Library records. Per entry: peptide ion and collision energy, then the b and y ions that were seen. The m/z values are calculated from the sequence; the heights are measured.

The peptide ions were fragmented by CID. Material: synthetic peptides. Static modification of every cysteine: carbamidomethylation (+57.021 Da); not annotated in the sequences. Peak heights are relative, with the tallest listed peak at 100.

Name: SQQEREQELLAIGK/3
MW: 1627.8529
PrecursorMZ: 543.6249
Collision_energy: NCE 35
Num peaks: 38
159.113 1 y_3(2+)
194.631 1 y_4(2+)
204.134 23 y_2
216.098 83 b_2
251.173 3 y_5(2+)
307.715 3 y_6(2+)
315.154 8 b_5(2+)
317.218 20 y_3
344.156 12 b_3
372.237 1 y_7(2+)
379.675 16 b_6(2+)
388.255 68 y_4
436.266 11 y_8(2+)
443.704 52 b_7(2+)
473.199 13 b_4
500.787 3 y_9(2+)
501.340 83 y_5
508.226 42 b_8(2+)
578.838 35 y_10(2+)
614.424 80 y_6
621.310 27 b_10(2+)
629.300 12 b_5
643.359 100 y_11(2+)
656.828 34 b_11(2+)
713.370 30 b_12(2+)
741.881 9 b_13(2+)
743.466 66 y_7
758.343 13 b_6
771.418 4 y_13(2+)
871.525 10 y_8
886.401 6 b_7
1000.567 6 y_9
1015.444 5 b_8
1128.528 2 b_9
1156.668 1 y_10
1241.612 1 b_10
1285.711 1 y_11
1312.649 1 b_11

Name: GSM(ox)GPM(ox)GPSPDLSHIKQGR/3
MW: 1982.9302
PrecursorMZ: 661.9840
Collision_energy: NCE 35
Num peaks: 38
232.140 3 y_2
292.096 3 b_3
301.193 2 y_5(2+)
349.118 5 b_4
360.199 7 y_3
369.722 1 y_6(2+)
413.238 4 y_7(2+)
446.170 3 b_5
469.780 26 y_8(2+)
488.294 13 y_4
527.294 3 y_9(2+)
575.820 30 y_10(2+)
593.206 21 b_6
601.378 15 y_5
619.336 20 y_11(2+)
650.227 75 b_7
692.287 4 b_14(2+)
696.373 37 y_13(2+)
738.437 8 y_6
748.829 7 b_15(2+)
769.891 10 y_14(2+)
825.469 5 y_7
834.312 4 b_9
846.928 100 y_16(2+)
876.906 6 b_17(2+)
905.417 5 b_18(2+)
920.446 5 y_17(2+)
931.365 7 b_10
938.553 3 y_8
963.962 3 y_18(2+)
1046.392 5 b_11
1053.580 2 y_9
1150.633 2 y_10
1159.476 1 b_12
1237.665 1 y_11
1246.508 1 b_13
1334.718 1 y_12
1383.567 1 b_14

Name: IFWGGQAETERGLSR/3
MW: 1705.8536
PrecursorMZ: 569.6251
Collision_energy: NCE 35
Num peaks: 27
175.119 1 y_1
188.121 1 y_3(2+)
261.160 7 b_2
262.151 1 y_2
294.682 1 y_5(2+)
359.204 1 y_6(2+)
375.235 1 y_3
409.728 1 y_7(2+)
432.257 1 y_4
447.239 2 b_3
474.249 1 y_8(2+)
504.261 1 b_4
509.767 1 y_9(2+)
561.282 1 b_5
573.797 1 y_10(2+)
588.358 1 y_5
602.307 5 y_11(2+)
630.818 13 y_12(2+)
638.309 1 b_11(2+)
666.820 1 b_12(2+)
689.341 1 b_6
723.858 100 y_13(2+)
797.392 8 y_14(2+)
818.448 1 y_7
889.420 1 b_8
990.468 1 b_9
1119.510 1 b_10

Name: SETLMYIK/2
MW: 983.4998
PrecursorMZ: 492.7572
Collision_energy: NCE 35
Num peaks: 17
147.113 2 y_1
217.082 35 b_2
260.197 3 y_2
277.654 1 y_4(2+)
318.130 9 b_3
334.196 1 y_5(2+)
384.720 3 y_6(2+)
423.260 10 y_3
431.214 3 b_4
449.241 1 y_7(2+)
554.301 16 y_4
562.254 4 b_5
667.385 18 y_5
725.317 2 b_6
768.432 100 y_6
838.401 7 b_7
897.475 1 y_7

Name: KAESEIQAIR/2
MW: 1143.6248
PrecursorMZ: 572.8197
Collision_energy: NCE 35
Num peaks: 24
175.119 7 y_1
200.139 6 b_2
273.132 1 b_5(2+)
288.203 5 y_2
300.695 1 y_5(2+)
329.182 9 b_3
359.240 14 y_3
365.216 1 y_6(2+)
408.732 1 y_7(2+)
416.214 3 b_4
429.222 1 b_8(2+)
473.254 1 y_8(2+)
485.764 1 b_9(2+)
487.299 24 y_4
545.257 10 b_5
600.383 39 y_5
658.341 9 b_6
729.425 21 y_6
786.399 6 b_7
816.457 63 y_7
857.436 6 b_8
945.500 76 y_8
970.520 12 b_9
1016.537 100 y_9

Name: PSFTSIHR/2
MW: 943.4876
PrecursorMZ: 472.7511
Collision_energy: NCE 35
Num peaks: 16
175.119 17 y_1
185.092 26 b_2
307.174 2 y_5(2+)
312.178 21 y_2
332.160 12 b_3
380.709 32 y_6(2+)
424.225 34 y_7(2+)
425.262 25 y_3
433.208 16 b_4
512.294 49 y_4
520.240 4 b_5
613.342 74 y_5
633.324 6 b_6
760.410 100 y_6
770.383 19 b_7
847.442 41 y_7

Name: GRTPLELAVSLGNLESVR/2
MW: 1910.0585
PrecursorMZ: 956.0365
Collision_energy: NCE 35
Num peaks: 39
315.178 5 b_3
361.219 24 y_3
412.230 3 b_4
469.277 3 b_9(2+)
490.262 7 y_4
512.793 4 b_10(2+)
525.314 9 b_5
537.301 2 y_10(2+)
569.335 6 b_11(2+)
603.346 5 y_5
629.362 1 y_12(2+)
654.357 60 b_6
711.409 8 b_14(2+)
717.389 6 y_6
750.425 9 y_14(2+)
767.441 15 b_7
774.410 31 y_7
819.446 5 b_16(2+)
838.478 18 b_8
849.475 5 y_16(2+)
887.495 17 y_8
927.526 17 y_17(2+)
937.547 44 b_9
974.527 55 y_9
1024.579 12 b_10
1073.595 35 y_10
1137.663 18 b_11
1144.632 48 y_11
1194.684 9 b_12
1257.716 100 y_12
1308.727 14 b_13
1386.759 24 y_13
1421.811 7 b_14
1499.843 5 y_14
1550.854 39 b_15
1596.896 37 y_15
1637.886 6 b_16
1697.943 20 y_16
1736.954 14 b_17

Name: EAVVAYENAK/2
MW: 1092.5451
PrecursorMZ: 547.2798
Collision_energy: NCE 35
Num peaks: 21
201.087 6 b_2
218.150 1 y_2
300.155 14 b_3
312.653 1 y_5(2+)
332.193 4 y_3
348.172 1 y_6(2+)
397.706 8 y_7(2+)
399.224 13 b_4
447.240 6 y_8(2+)
461.235 34 y_4
470.261 11 b_5
482.759 1 y_9(2+)
624.299 63 y_5
633.324 5 b_6
695.336 100 y_6
762.367 2 b_7
794.404 52 y_7
876.410 1 b_8
893.473 10 y_8
947.447 1 b_9
964.510 1 y_9

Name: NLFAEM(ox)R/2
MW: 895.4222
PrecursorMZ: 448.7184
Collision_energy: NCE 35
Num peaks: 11
175.119 1 y_1
228.134 29 b_2
322.154 4 y_2
335.155 2 y_5(2+)
375.203 21 b_3
391.697 5 y_6(2+)
522.234 31 y_4
575.282 1 b_5
669.302 100 y_5
722.318 1 b_6
782.387 1 y_6

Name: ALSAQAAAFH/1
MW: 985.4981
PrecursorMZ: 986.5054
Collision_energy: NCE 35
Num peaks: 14
303.145 5 y_2
343.198 1 b_4
374.182 19 y_3
445.219 25 y_4
471.256 6 b_5
516.257 25 y_5
542.293 11 b_6
613.330 22 b_7
644.315 16 y_6
684.367 58 b_8
715.352 34 y_7
802.384 32 y_8
831.436 100 b_9
915.468 3 y_9